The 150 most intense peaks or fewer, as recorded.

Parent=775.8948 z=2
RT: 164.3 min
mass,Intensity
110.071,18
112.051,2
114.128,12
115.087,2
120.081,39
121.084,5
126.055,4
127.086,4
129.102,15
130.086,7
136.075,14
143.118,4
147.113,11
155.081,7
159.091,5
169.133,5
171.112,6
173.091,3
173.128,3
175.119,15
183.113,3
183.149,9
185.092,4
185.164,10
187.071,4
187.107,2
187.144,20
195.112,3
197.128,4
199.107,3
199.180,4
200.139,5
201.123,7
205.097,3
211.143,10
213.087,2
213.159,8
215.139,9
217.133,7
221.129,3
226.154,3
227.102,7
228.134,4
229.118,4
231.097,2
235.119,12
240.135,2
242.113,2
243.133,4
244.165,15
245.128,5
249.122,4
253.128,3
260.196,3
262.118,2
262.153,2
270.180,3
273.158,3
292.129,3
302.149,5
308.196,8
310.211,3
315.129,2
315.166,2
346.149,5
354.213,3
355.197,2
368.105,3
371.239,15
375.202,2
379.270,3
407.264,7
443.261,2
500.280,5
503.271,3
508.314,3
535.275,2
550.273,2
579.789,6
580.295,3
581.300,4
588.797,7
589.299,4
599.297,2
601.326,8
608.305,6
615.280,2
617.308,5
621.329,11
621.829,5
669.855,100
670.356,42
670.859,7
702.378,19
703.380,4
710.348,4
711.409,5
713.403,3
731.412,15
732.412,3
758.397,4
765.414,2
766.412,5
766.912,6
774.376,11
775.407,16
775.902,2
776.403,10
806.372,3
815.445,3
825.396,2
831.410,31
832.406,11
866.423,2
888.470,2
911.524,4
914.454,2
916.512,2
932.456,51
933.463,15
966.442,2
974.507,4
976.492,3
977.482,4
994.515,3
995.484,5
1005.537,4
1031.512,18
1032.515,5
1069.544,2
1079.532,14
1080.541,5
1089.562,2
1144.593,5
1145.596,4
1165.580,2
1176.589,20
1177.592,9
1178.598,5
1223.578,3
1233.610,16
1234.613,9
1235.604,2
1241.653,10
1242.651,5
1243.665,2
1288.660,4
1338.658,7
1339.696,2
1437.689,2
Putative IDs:
- LGFGPFTETTEPVR (0.99)
Elemental formula: C71H107N17O22
Theoretical neutral mass: 1549.7777 Da
Error: -1.7 ppm
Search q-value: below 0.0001
Taxon: Danio rerio
Order not fixed by the main ion series: P12-V13
Assigned peaks: 932.46 is y8 | 120.08 is F immonium | 831.41 is y7 | 1176.59 is y10 | 702.38 is y6 | 1233.61 is y11 | 933.46 is y8+i | 175.12 is y1 | 371.24 is y3 | 1079.53 is y9 | 832.41 is y7+i | 1177.59 is y10+i | 1234.61 is y11+i | 601.33 is y5 | 588.80 is y10²⁺ | 608.31 is y11-H2O²⁺ | 171.11 is b2 | 579.79 is y10-H2O²⁺ | 500.28 is y4 | 1178.60 is y10+2i | 1080.54 is y9+i | 617.31 is y11²⁺ | 302.15 is int FGP | 121.08 is F immonium+i | 703.38 is y6+i | 143.12 is a2 | 589.30 is y10²⁺+i | 710.35 is y13-H2O²⁺ | 580.30 is y10-H2O²⁺+i | 354.21 is y3-NH3 | 262.12 is int GFG | 914.45 is y8-H2O | 1437.69 is y13 | 375.20 is b4
Looks chimeric with: IVPPIVTGPPEFER (2+, m/z 775.93): 213.16 is b2 | 310.21 is b3 | 407.26 is b4 | 774.38 is y6 | 1031.51 is y9 | 1144.59 is y10 | 1241.65 is y11

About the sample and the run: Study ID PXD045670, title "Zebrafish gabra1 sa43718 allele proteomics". Organism of origin: Danio rerio. Sample conditions: material: whole brain homogenate. For digestion, trypsin was used. These spectra were measured on Q Exactive.